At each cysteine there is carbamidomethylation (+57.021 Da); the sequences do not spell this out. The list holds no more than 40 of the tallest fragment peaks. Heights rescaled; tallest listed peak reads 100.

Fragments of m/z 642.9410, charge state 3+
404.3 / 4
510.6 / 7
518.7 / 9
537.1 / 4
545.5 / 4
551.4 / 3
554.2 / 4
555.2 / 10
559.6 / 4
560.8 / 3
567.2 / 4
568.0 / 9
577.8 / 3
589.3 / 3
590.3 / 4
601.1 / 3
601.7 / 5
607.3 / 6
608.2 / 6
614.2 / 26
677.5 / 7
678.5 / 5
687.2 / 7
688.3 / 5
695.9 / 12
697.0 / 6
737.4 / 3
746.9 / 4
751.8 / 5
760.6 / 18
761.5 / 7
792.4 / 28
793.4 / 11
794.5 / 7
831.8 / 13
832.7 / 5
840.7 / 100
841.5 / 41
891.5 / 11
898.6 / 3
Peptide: SCCEEQNKVN(+0.98)CLQTR
Conf.: moderate, 80%
Alternative assignments: SCCEEQNKVNCLQ(+0.98)TR - very weak, 10%
Taxon: Homo sapiens
Measured neutral mass: 1925.801 Da
Fragment annotation for the first candidate: 404.3 y3; 677.5 y5; 792.4 y6; 891.5 y7; 695.9 y11(2+); 760.6 y12(2+); 840.7 y13(2+); 614.2 y14(3+); 537.1 b4; 518.7 b8(2+); 793.4 y6 iso1

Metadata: The origin of the sample is Homo sapiens. Protease: trypsin. The fragmentation method was CID, and the measurements were made on LTQ Orbitrap Elite. Fragment masses are of low resolution, good to about 0.5 m/z.